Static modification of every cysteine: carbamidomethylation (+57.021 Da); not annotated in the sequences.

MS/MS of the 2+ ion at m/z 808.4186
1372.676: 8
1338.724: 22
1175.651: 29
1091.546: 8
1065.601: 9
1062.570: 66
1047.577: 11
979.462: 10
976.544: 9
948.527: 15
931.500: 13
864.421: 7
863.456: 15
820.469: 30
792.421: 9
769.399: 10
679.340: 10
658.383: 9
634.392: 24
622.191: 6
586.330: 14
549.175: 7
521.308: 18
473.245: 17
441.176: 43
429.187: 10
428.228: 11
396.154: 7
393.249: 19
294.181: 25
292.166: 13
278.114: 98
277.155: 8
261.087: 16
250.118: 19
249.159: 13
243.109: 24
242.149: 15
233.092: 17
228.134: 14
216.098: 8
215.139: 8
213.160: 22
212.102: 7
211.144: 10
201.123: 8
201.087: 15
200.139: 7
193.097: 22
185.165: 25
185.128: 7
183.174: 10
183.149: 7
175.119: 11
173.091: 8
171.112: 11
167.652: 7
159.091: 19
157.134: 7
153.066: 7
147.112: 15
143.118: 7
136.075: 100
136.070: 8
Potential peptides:
1. YNYINQWLQVFK	99%
Mods: none
Molecular formula: C79H110N18O19
Monoisotopic mass: 1614.8195 Da
Share of listed intensity explained: 61%
Cleavages seen: 10 of 11
From protein: GH27120p (Pef, Q7K2L7)
Residues: 96-107
Protein's organism: Drosophila melanogaster
Measured neutral mass: 1614.823 Da
Specificity: one end was not made by the enzyme
Order taken from the database: Y1-N2
Fragment assignments:
  147.11 y(1)
  294.18 y(2)
  393.25 y(3)
  521.31 y(4)
  634.39 y(5)
  820.47 y(6)
  948.53 y(7)
  1062.57 y(8)
  1175.65 y(9)
  1338.72 y(10)
  278.11 b(2)
  441.18 b(3)
  277.16 y(2)-NH3
  931.50 y(7)-NH3
  261.09 b(2)-NH3
  250.12 a(2)
  200.14 internal-IN-CO
  228.13 internal-IN
  242.15 internal-LQ
  243.11 internal-NQ
  428.23 internal-QWL
  429.19 internal-NQW
  136.08 immonium Y
  159.09 immonium W

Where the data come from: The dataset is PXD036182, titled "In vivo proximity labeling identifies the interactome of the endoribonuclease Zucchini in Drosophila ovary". The analysed material came from Drosophila melanogaster. Sample conditions: material: ovary; extract: streptavidin-enriched biotinylated peptides. Enzyme: trypsin. Instrument used: Orbitrap Eclipse. Fragmentation used: HCD.